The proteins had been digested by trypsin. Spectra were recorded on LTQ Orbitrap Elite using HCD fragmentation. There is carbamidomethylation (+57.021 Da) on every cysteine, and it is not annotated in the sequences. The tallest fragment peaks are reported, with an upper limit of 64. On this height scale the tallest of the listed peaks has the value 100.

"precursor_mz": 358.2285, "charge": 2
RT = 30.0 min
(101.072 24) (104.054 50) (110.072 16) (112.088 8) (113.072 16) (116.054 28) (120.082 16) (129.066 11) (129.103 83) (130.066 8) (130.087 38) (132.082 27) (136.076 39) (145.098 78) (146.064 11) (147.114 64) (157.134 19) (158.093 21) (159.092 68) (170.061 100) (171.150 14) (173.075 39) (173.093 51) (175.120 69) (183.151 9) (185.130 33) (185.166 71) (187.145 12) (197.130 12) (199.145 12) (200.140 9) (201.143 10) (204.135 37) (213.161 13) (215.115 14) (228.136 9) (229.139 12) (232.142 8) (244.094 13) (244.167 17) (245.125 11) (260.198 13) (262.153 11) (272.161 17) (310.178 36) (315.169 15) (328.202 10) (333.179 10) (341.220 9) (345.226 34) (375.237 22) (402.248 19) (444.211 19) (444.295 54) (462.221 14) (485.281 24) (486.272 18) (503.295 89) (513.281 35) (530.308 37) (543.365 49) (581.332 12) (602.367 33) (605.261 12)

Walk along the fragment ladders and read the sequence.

The precursor appears at m/z 358.2285 with charge 2+; its neutral mass is 714.442 Da.

Take water plus a proton (19.018) as the start and read the y series from the C-terminus:
y1 175.120: +156.102 = R
y2 232.142: +57.022 = G
y3 345.226: +113.084 = L/I
y4 444.295: +99.069 = V
y5 543.365: +99.070 = V
Last y -> MH+ (whole peptide): 172.08 = a gap (could be A + T, in either order)

From the N-terminus, the b series, with one proton (1.007) as its origin:
b2 173.093: +172.086 = a gap (could be A + T, in either order)
b3 272.161: +99.068 = V

From these steps alone: (172.086 Da)VVLGR. I and L are not distinguished.

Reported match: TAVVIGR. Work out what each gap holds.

TA accounts for the 172.086 gap (calc. 172.085).
The peptide's calculated mass is 714.439 Da.

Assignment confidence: secure
Ion assignments: 145.10 -> a2+ | 175.12 -> y1+ | 444.30 -> y4+ | 173.09 -> b2+ | 543.37 -> y5+ | 345.23 -> y3+ | 158.09 -> y1-NH3+ | 272.16 -> b3+ | 244.17 -> a3+ | 215.12 -> y2-NH3+ | 328.20 -> y3-NH3+ | 112.09 -> immonium R-NH3 | 232.14 -> y2+